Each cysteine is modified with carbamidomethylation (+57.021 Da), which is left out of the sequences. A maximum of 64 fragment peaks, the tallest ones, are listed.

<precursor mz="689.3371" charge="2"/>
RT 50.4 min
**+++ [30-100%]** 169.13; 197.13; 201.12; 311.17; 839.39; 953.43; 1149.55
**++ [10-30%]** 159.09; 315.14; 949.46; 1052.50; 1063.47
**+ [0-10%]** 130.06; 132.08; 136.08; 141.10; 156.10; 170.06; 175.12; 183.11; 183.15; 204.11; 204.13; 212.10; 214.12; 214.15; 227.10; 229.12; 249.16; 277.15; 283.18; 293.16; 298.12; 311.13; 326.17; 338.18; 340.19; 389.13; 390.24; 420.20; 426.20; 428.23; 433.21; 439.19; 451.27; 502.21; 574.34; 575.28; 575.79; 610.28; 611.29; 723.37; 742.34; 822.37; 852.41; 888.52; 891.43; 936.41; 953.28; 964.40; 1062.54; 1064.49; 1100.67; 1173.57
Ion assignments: 839.39 = y(6); 953.43 = y(7); 169.13 = internal PV-CO; 197.13 = internal PV; 311.17 = internal PVN; 201.12 = a(2); 1149.55 = y(9); 1052.50 = y(8); 611.29 = y(4); 229.12 = b(2); 326.17 = b(3); 175.12 = y(1); 136.08 = immonium Y; 249.16 = internal IY-CO; 742.34 = y(5); 277.15 = internal IY; 575.28 = y(9)^2+; 338.18 = y(2); 936.41 = y(7)-NH3; 214.12 = internal VN; 451.27 = y(3); 420.20 = y(6)^2+; 822.37 = y(6)-NH3; 389.13 = internal PMC; 212.10 = internal NP; 502.21 = internal PMCI
Call: DIPVNPMCIYR [very strong, 99%]
PTMs: only the fixed ones
Formula: C60H96N16O17S2
Calculated monoisotopic mass: 1376.6581 Da
Mass error: +1.1 ppm
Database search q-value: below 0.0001
Source protein: Antithrombin-III (SERPINC1, P41361)
Residues the ladder does not order: D1-I2

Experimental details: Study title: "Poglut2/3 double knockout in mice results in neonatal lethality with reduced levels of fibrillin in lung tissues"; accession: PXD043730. organism=Mus musculus. The protein sample was treated with trypsin for digestion. Note that the data were acquired on Q Exactive with HCD fragmentation.